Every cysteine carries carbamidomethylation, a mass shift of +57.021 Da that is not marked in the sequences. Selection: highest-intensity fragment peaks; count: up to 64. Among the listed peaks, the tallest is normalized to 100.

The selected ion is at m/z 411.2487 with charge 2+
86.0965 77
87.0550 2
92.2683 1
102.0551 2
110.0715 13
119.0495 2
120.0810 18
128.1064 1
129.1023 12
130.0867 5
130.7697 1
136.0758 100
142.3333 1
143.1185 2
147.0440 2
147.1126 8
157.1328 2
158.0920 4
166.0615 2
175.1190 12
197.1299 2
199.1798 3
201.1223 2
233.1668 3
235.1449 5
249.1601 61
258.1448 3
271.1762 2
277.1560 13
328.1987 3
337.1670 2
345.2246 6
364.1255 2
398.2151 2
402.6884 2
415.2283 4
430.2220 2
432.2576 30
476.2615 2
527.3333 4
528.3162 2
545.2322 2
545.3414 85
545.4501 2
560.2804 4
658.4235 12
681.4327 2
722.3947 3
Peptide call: YIISGIR [0.99]
Modifications: none | Formula: C38H64N10O10 | Explained intensity: 79% | Bonds covered: 5 of 6 | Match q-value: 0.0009 | Order taken from the database: G5-I6
Matched peaks: immonium L/I (86.0965); immonium Y (136.0758); y(1)-NH3 (158.0920); y(1) (175.1190); int. IS (201.1223); a(2) (249.1601); int. ISG (258.1448); y(2)-NH3 (271.1762); b(2) (277.1560); y(3)-NH3 (328.1987); y(3) (345.2246); y(4)-NH3 (415.2283); y(4) (432.2576); y(5)-H2O (527.3333); y(5)-NH3 (528.3162); y(5) (545.3414); y(6) (658.4235)

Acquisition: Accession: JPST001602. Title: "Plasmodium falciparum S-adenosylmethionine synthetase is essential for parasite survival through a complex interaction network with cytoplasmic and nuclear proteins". Sample conditions: organism: Plasmodium falciparum; strain: NF54; extract: streptavidin pull-down of biotinylated proteins; method: nanoLC-MS/MS Orbitrap Exploris 480 DDA positive mode. Cleaved with trypsin. Fragmentation type: HCD.